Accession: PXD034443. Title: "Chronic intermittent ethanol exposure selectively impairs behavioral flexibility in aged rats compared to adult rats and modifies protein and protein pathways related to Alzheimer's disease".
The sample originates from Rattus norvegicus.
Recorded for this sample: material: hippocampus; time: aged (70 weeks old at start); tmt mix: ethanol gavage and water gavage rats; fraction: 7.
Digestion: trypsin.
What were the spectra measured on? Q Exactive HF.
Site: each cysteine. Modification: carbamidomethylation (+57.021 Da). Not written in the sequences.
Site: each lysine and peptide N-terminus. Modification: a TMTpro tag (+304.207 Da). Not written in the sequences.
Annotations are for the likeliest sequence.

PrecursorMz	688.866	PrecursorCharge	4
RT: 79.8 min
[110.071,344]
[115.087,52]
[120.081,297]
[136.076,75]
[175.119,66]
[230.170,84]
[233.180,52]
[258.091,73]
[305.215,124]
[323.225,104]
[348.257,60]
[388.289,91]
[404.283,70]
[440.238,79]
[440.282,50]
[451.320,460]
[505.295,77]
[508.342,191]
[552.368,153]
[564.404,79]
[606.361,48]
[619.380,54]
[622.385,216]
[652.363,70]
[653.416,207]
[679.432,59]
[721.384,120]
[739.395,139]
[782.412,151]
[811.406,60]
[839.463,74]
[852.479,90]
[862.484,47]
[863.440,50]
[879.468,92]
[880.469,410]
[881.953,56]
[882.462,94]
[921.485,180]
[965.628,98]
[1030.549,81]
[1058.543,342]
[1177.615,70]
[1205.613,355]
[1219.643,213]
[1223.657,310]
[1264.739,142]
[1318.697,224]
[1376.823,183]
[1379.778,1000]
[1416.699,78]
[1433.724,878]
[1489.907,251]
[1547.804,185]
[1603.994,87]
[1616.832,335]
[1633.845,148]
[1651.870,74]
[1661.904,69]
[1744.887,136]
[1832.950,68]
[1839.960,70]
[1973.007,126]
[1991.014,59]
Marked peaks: 110.071 imm H; 120.081 imm F; 305.215 whole tag; 404.283 b1; 440.238 y5^2+; 451.320 y1; 508.342 y2; 606.361 b3; 622.385 y3; 782.412 y4; 879.468 y5; 1832.950 y13
Call: VMAEANHFIDLSQIPCNGK
Estimated confidence: 90%
Alternative assignments: none
Explained intensity: 21%
Precursor neutral mass: 2751.435 Da
Residues whose order the peaks leave open: M2-A3, E4-N6, H7-I14